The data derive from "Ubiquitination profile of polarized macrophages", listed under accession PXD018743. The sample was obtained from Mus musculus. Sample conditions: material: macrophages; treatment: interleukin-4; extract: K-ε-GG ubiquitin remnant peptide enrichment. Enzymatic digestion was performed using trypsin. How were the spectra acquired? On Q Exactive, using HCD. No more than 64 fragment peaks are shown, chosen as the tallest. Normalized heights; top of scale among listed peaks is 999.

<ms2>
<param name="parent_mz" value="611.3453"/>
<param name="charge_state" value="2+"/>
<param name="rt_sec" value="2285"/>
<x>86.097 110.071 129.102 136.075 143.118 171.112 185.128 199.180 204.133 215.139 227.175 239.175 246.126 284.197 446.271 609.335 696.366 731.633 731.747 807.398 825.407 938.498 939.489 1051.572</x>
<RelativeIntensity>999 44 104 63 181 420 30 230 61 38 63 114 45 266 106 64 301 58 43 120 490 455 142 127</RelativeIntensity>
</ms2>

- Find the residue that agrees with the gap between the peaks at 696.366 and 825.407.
  For a gap of 129.041, the match is glutamate (E), with residue mass 129.043.

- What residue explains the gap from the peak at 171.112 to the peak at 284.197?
  The peaks are 113.085 apart, matching leucine or isoleucine (L/I) with residue mass 113.084.

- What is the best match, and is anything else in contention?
  VAIIESYK[GG]GK (99%)

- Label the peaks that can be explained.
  {"86.097": "L/I immonium", "129.102": "y1-H2O", "136.075": "Y immonium", "143.118": "a2", "171.112": "b2", "185.128": "int. AI", "199.180": "int. II-CO", "204.133": "y2", "227.175": "int. II", "284.197": "b3", "446.271": "y3", "609.335": "y4", "696.366": "y5", "807.398": "y6-H2O", "825.407": "y6", "938.498": "y7", "1051.572": "y8"}

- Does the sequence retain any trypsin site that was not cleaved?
  No.

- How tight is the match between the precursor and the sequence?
  The m/z should be 611.3455 in theory, so the error is -0.4 ppm.

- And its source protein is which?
  Platelet glycoprotein 4 (Cd36, Q08857), residues 224 to 233.

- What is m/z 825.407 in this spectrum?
  m/z 825.407 is labelled y6, which refers to the last 6 residues (ESYKGK), charge 1+.